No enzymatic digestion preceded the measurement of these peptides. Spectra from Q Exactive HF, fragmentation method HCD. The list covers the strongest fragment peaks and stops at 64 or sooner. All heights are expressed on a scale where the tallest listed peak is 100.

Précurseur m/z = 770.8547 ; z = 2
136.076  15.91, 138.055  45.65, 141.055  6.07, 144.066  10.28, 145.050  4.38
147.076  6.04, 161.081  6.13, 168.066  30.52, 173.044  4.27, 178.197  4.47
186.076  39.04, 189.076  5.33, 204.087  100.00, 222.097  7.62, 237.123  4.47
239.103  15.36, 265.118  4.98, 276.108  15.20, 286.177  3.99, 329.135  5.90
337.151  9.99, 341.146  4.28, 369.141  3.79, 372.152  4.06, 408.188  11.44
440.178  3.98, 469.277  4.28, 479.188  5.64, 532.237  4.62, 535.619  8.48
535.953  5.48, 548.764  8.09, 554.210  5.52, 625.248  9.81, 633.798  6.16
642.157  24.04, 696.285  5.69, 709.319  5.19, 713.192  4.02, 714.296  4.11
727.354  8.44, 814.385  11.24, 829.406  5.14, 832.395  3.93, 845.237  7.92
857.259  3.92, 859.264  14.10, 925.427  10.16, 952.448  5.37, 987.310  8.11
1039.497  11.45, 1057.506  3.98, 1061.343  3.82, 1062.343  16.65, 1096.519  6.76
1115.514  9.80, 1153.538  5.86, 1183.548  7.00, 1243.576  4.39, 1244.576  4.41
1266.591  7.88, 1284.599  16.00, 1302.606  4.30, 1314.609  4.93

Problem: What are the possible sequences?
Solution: EPAGAYRSPQGSTYG 0.99

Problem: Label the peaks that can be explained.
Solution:
m/z 136.08: Y immonium
m/z 239.10: y2
m/z 337.15: b4-H2O
m/z 408.19: b5-H2O
m/z 548.76: b11-H2O²⁺
m/z 709.32: y7
m/z 727.35: b7-H2O
m/z 814.39: b8-H2O
m/z 832.40: b8
m/z 952.45: y9
m/z 1039.50: b10-H2O
m/z 1057.51: b10
m/z 1096.52: b11-H2O
m/z 1115.51: y10
m/z 1183.55: b12-H2O
m/z 1243.58: y12
m/z 1244.58: y12 13C
m/z 1284.60: b13-H2O
m/z 1302.61: b13
m/z 1314.61: y13

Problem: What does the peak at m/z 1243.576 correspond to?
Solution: The m/z 1243.576 peak is y12, meaning the last 12 residues (GAYRSPQGSTYG), charge 1+.

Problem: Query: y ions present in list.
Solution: y2, y7, y9, y10, y12 and y13.

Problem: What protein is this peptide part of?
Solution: Uncharacterized protein (LOC112274375, A0A2K1IRI1), residues 146 to 160.